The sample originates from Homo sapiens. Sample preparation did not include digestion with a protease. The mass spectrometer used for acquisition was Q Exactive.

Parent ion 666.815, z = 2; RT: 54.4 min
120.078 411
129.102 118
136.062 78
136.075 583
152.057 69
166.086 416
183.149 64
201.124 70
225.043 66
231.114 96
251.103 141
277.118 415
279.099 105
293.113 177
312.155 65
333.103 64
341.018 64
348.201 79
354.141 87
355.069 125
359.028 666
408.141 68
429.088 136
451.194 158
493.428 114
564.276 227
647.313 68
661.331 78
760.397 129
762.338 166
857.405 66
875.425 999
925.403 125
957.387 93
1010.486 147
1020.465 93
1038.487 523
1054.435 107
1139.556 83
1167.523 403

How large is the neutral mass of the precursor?
It comes to 1331.615 Da, via (m/z − 1.00728) × 2.

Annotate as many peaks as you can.
y1 = 166.086, b3 = 348.201, b5 = 564.276, b6 = 661.331, b7 = 760.397, b8 = 875.425, b9 = 1038.487, b10 = 1167.523, y2-H2O = 277.118, b8-H2O = 857.405, b9-H2O = 1020.465, a2 = 183.149, a9 = 1010.486, int(DY-CO) = 251.103, int(DY) = 279.099, int(YE) = 293.113, int(DPV) = 312.155, int(HTD) = 354.141, int(DYE) = 408.141, int(PHTD) = 451.194, int(PHTDPV) = 647.313, imm. Y = 136.075

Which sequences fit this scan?
* IPHTDPVDYEF | 99%

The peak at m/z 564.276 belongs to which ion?
m/z 564.276 corresponds to b5, i.e. the first 5 residues (IPHTD), charge 1+.

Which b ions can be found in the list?
b3, b5, b6, b7, b8, b9 and b10.

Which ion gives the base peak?
The ion b8 gives the peak at m/z 875.425; it corresponds to the first 8 residues (IPHTDPVD), charge 1+.

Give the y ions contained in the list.
y1.